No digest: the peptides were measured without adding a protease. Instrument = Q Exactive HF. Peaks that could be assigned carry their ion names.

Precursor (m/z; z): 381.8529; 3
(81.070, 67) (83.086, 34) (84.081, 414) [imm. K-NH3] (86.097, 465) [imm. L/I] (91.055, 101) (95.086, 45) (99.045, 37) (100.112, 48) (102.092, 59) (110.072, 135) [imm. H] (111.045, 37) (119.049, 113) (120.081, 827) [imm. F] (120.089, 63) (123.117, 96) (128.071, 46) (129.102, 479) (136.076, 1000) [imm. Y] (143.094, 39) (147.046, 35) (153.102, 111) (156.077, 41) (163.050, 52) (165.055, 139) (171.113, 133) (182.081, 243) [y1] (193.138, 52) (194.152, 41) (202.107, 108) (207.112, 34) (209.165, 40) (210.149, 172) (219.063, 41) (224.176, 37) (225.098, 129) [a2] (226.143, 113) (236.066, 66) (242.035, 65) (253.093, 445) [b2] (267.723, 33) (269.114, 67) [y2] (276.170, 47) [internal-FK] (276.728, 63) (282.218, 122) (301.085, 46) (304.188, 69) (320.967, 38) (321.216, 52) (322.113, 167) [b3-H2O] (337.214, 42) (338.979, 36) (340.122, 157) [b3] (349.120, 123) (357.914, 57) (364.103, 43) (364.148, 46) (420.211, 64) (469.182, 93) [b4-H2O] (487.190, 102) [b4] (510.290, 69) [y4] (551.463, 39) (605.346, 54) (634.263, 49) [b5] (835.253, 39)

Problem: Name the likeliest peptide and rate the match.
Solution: DHSFFKISY (high, 99%)